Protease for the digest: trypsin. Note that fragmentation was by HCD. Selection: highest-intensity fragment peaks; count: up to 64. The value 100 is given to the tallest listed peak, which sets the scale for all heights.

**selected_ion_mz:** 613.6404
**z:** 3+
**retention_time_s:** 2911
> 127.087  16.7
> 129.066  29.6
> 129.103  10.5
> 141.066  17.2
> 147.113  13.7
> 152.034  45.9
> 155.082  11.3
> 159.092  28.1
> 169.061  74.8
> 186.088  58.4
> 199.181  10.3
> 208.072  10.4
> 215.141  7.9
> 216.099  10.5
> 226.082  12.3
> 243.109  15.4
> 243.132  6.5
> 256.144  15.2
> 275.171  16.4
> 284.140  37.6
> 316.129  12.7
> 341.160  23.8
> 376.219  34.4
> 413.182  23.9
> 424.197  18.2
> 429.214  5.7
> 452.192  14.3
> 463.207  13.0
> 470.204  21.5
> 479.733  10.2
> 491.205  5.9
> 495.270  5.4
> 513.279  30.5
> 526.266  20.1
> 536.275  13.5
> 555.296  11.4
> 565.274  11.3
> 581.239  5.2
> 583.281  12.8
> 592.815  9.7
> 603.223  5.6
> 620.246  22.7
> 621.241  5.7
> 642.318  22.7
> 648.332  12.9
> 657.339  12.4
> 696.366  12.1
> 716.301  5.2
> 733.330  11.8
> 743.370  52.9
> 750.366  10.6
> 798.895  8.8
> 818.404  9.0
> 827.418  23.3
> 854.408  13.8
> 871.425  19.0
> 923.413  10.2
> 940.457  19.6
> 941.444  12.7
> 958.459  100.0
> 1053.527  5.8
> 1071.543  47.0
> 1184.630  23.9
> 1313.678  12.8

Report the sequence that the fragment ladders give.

The precursor ion (m/z 613.6404, charge 3+) has a neutral mass of 1837.899 Da.

We read the y series from the C-terminus, starting from water plus a proton (19.018):
y1 147.113: +128.095 = K
y(n) 275.171: +128.058 = maybe Q, or A + G; order not shown
y(n) 376.219: +101.048 = T
y(n) 513.279: +137.060 = H
y(n) 642.318: +129.039 = E
y(n) 743.370: +101.052 = T
y(n) 871.425: +128.055 = Q
y(n) 958.459: +87.034 = S
y(n) 1071.543: +113.084 = L/I
y(n) 1184.630: +113.087 = L/I
y(n) 1313.678: +129.048 = E
Delta mass, final y ion to intact peptide (MH+): 525.23 = a gap of unknown composition

b series read N-terminus first; origin at a proton (1.007):
b2 186.088: +185.081 = maybe A + N, or G + Q; order not shown
b3 243.109: +57.021 = G

Joining the ladders at b 243.109 and y 1313.678: 283.13 = maybe P + W; order not shown

The steps fix <gap 185.081>G<gap 283.13>ELLSQTEHT<gap 128.058>K, where a mass stands for residues that they leave open. L is written for L/I.

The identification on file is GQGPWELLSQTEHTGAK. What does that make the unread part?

The gap of 185.081 is GQ, calculated 185.080.
The gap of 283.13 is PW, calculated 283.132.
The gap of 128.058 is GA, calculated 128.059.
Peptide mass: 1837.896 Da (calculated).

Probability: 99%
Matched peaks: 127.087: int. GP-CO, 129.066: int. GA, 129.103: y1-H2O, 147.113: y1, 155.082: int. GP, 159.092: imm W, 169.061: b2-NH3, 186.088: b2, 215.141: int. EL-CO, 216.099: int. SQ, 226.082: b3-NH3, 243.109: b3, 243.132: int. EL, 256.144: int. PW-CO, 275.171: y3, 284.140: int. PW, 316.129: int. WE, 341.160: int. GPW, 376.219: y4, 413.182: int. PWE, 429.214: int. WEL, 470.204: int. GPWE, 479.733: y9^2, 495.270: y5-H2O, 513.279: y5, 526.266: int. PWEL, 536.275: y10^2, 592.815: y11^2, 642.318: y6, 648.332: y12-H2O^2, 657.339: y12^2, 743.370: y7, 818.404: y15-H2O^2, 827.418: y15^2, 854.408: y8-NH3, 871.425: y8, 940.457: y9-H2O, 958.459: y9, 1053.527: y10-H2O, 1071.543: y10, 1184.630: y11, 1313.678: y12